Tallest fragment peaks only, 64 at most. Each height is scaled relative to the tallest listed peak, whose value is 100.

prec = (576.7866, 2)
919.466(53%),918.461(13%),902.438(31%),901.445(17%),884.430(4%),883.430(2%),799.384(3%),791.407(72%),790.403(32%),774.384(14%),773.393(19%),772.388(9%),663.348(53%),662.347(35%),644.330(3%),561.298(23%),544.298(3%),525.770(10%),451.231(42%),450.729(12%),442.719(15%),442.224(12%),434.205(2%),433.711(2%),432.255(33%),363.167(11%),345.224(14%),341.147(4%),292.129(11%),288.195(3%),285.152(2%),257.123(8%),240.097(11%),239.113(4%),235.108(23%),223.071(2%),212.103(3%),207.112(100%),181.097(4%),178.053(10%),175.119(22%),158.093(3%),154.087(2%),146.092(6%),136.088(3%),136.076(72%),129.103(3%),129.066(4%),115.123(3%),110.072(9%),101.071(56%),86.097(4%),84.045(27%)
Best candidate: AYQQTESGLR (near certain)
Chemical formula: C48H77N15O18; Monoisotopic mass: 1151.5571 Da; Precursor error: +1.3 ppm; Intensity explained: 54%; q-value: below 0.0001; Taxon: Amycolatopsis mediterranei
Peak labels: {"84.05": "imm(E-H2O)", "86.10": "imm(L/I)", "101.07": "imm(Q)", "136.08": "imm(Y)", "158.09": "y1-NH3", "175.12": "y1", "207.11": "a2", "235.11": "b2", "257.12": "internal QQ", "292.13": "internal YQ", "345.22": "y3", "363.17": "b3", "432.26": "y4", "450.73": "y8-H2O 2+", "561.30": "y5", "644.33": "y6-H2O", "662.35": "y6", "772.39": "y7-H2O", "790.40": "y7", "918.46": "y8"}

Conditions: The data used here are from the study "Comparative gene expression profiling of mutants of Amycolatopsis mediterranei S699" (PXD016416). The sample derives from Amycolatopsis mediterranei S699. Sample conditions: material: cells. Digestion of the proteins employed trypsin. Instrument for these spectra: Q Exactive.